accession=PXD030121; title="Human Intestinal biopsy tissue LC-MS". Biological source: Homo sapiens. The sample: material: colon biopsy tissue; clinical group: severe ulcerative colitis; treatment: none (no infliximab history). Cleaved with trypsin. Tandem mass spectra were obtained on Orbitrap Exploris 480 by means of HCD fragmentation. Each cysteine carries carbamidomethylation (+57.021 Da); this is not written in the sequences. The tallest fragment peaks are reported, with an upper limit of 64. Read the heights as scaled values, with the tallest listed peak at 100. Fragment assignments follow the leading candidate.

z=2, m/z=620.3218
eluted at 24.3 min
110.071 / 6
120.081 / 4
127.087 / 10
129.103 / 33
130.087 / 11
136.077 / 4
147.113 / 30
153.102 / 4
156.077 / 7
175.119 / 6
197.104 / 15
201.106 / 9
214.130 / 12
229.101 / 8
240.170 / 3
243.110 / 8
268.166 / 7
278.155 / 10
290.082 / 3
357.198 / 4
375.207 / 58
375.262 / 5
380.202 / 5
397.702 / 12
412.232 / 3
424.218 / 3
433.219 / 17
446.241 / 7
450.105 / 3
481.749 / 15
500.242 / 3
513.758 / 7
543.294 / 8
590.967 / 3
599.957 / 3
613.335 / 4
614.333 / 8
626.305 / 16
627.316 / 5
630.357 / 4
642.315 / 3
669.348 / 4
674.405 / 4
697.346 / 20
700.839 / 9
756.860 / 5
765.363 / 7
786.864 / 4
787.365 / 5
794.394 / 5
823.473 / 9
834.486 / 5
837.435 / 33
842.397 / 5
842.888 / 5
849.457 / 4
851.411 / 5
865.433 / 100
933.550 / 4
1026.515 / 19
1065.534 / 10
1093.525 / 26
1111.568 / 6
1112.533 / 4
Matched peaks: y1 +K 147.113 | y2 +M 278.155 | y3 +P 375.207 | y4 +A 446.241 | y5 +P 543.294 | y6 +A 614.333 | y9 +PWE 1026.515 | y9^2 513.758 | b2 +GR 214.130 | b5 +PWE 626.305 | b6 +A 697.346 | b7 +P 794.394 | b7^2 397.702 | b8 +A 865.433 | b8^2 433.219 | b9^2 +P 481.749 | b10 +M 1093.525 | y1-H2O 129.103 | y1-NH3 130.087 | y3-H2O 357.198 | b2-NH3 197.104 | b8-H2O^2 424.218 | a6 669.348 | a8 837.435 | a10 1065.534 | internal PM-CO 201.106 | internal PM 229.101
Likeliest peptide: GRPWEAPAPMK (confidence 0.99)
Mods: none | Molecular formula: C56H86N16O14S | Monoisotopic mass: 1238.6230 Da | Share of listed intensity explained: 73% | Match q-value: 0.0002 | Species: Homo sapiens | Precursor neutral mass: 1238.629 Da | Order taken from the database: G1-R2, P3-E5